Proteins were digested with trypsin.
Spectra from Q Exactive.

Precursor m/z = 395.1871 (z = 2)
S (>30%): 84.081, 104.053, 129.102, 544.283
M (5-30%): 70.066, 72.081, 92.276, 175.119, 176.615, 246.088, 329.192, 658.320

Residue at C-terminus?
Arginine, written R.

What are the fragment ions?
175.119 y1 | 329.192 y3 | 544.283 y5 | 658.320 y6 | 246.088 b2 | 70.066 immonium P | 104.053 immonium M

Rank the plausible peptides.
MNTNPGR
Posterior probability: 0.99

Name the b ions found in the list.
b2.

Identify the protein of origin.
Uncharacterized protein (PHATRDRAFT_25375, B7FSS8, Phaeodactylum tricornutum), residues 62 to 68; number of other genes with the same peptide: 1.